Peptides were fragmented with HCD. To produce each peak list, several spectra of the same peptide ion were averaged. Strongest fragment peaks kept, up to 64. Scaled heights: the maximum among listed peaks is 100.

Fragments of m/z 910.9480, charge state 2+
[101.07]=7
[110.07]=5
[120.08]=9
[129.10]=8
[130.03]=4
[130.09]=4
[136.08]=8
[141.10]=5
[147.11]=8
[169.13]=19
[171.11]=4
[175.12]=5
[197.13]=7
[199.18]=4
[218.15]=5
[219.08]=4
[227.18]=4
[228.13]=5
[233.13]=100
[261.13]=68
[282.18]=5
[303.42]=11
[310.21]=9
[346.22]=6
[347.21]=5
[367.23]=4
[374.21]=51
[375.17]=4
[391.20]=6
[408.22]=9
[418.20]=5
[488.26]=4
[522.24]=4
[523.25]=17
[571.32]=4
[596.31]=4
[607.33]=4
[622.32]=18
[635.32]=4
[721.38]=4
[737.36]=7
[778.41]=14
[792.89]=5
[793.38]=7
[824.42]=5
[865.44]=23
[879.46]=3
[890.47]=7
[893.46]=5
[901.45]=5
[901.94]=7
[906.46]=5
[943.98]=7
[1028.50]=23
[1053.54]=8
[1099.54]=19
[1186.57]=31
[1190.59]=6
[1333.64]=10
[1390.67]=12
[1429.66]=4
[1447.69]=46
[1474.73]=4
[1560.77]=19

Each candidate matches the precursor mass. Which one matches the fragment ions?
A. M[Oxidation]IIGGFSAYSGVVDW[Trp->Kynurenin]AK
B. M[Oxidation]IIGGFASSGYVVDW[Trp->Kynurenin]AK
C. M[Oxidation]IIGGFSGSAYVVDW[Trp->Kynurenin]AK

Which one? A, M[Oxidation]IIGGFSAYSGVVDW[Trp->Kynurenin]AK.

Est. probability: 0.99
Assignments: 120.08: imm F | 129.10: y1-H2O+ | 130.09: y1-NH3+ | 136.08: imm Y | 147.11: y1+ | 171.11: internal-IG | 197.13: b2-CH4SO+ | 199.18: internal-II-CO | 218.15: y2+ | 227.18: internal-II | 228.13: internal-IGG | 233.13: a2+ | 261.13: b2+ | 310.21: b3-CH4SO+ | 346.22: a3+ | 367.23: b4-CH4SO+ | 374.21: b3+ | 391.20: y3-NH3+ | 408.22: y3+ | 488.26: b5+ | 523.25: y4+ | 571.32: b6-CH4SO+ | 607.33: a6+ | 622.32: y5+ | 635.32: b6+ | 721.38: y6+ | 778.41: y7+ | 793.38: b8+ | 865.44: y8+ | 901.94: precursor-H2O++ | 1028.50: y9+ | 1099.54: y10+ | 1186.57: y11+ | 1333.64: y12+ | 1390.67: y13+ | 1429.66: y14-H2O+ | 1447.69: y14+ | 1560.77: y15+